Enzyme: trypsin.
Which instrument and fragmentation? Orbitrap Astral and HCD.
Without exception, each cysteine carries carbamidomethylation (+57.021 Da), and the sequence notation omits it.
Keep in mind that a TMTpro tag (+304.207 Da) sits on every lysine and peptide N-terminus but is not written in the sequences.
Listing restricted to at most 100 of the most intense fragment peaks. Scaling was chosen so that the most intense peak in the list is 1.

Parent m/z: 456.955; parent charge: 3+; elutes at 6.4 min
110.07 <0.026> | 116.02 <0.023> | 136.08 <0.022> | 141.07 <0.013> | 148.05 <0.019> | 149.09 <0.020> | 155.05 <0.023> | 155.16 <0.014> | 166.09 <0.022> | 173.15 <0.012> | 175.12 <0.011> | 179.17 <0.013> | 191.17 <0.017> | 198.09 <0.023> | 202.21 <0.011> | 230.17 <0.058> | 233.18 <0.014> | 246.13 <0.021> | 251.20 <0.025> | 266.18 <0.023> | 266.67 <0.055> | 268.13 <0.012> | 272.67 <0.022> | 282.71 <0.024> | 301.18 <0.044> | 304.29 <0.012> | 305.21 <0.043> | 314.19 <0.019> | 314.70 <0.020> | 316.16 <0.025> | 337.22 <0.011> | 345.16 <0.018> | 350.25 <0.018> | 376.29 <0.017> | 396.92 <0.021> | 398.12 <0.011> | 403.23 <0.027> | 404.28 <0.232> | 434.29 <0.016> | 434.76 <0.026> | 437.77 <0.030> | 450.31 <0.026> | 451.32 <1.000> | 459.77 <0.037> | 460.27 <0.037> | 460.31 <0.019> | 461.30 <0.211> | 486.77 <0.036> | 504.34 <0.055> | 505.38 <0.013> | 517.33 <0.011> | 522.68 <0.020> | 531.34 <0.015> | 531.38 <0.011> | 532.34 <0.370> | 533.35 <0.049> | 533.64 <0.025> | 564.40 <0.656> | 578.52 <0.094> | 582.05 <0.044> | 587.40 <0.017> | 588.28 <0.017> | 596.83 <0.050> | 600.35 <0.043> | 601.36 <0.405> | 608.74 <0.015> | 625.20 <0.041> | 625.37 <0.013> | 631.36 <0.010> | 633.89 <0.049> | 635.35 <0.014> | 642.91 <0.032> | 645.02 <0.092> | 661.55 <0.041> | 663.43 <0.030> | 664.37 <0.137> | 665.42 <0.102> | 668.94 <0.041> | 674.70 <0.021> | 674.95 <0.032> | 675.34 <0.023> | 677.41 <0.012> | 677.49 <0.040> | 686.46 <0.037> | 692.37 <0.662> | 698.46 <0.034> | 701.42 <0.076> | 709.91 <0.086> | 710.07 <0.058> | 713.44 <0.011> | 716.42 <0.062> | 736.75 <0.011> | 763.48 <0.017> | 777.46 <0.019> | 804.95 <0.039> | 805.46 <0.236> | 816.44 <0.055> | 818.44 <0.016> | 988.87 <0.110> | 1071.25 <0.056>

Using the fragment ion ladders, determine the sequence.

The precursor at m/z 456.955 with charge 3+ has a neutral mass of 1367.843 Da.

Stepping through the y ions from the C-terminus, beginning from water plus a proton (19.018):
y1 451.32: +432.30 = K(+304.21)
y2 564.40: +113.08 = L/I
y3 677.49: +113.09 = L/I
From the last y ion to the whole peptide (MH+): 691.36 = a gap (residues unknown)

b series, N-terminal end first, starting from the mass of a proton (1.007):
b1 404.28: +403.27 = V with the terminal +304.21
b2 461.30: +57.02 = G
b3 532.34: +71.04 = A
b4 692.37: +160.03 = C(+57.02)
b5 805.46: +113.09 = L/I
Delta (MH+ - H2O - last b): 545.38 = a mass that would fit K(+304.21) + L/I

Peptide match VGACILK; calc. mass 1367.846 Da. The steps do not tell L from I, so the letters chosen there are not shown by the ladders.

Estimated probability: 0.99
Annotated peaks: {"y2^2+": 282.71, "tag ion": 305.21, "internal-ACI": 345.16, "a1": 376.29, "b1": 404.28, "y1-NH3": 434.29, "y1": 451.32, "b2": 461.30, "a3": 504.34, "b3": 532.34, "y2": 564.40, "a4": 664.37, "y3": 677.49, "b4": 692.37, "a5": 777.46, "b5": 805.46}